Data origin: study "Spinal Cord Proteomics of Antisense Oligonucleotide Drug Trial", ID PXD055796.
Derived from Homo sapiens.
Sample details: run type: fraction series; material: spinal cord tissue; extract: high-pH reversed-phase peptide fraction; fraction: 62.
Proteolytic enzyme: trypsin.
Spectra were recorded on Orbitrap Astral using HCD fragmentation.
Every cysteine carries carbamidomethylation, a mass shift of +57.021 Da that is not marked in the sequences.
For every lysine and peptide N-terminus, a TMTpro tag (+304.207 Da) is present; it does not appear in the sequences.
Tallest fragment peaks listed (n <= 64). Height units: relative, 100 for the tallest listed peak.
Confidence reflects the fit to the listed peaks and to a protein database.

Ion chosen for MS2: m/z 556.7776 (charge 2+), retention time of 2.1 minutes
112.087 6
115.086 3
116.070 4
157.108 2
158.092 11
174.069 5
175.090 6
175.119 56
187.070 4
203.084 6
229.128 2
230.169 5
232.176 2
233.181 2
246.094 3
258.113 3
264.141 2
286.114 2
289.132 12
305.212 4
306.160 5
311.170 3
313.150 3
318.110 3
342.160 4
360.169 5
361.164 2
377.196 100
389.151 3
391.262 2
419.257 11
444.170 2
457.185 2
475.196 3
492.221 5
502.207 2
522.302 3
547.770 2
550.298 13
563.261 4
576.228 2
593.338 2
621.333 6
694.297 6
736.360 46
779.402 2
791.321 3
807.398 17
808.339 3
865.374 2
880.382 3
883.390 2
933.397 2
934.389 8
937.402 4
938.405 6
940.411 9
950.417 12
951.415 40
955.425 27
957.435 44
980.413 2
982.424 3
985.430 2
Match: NMADAMR
Reliability: almost certain
Molecular formula: C38[13C]7H78N12[15N]2O14S2; Calculated monoisotopic mass: 1111.5439 Da; Intensity explained: 61%
Ion assignments:
ion	m/z
imm. R-NH3	112.087
y1-H2O	157.108
y1-NH3	158.092
int. MA-CO	175.090
y1	175.119
int. AD	187.070
int. MA	203.084
y2-NH3	289.132
tag ion	305.212
y2	306.160
int. MAD	318.110
y3-NH3	360.169
y3	377.196
int. MADA	389.151
a1	391.262
b1	419.257
y4-NH3	475.196
y4	492.221
a2	522.302
parent-H2O²⁺	547.770
b2	550.298
y5	563.261
a3	593.338
b3	621.333
y6	694.297
b4	736.360
a5	779.402
b5	807.398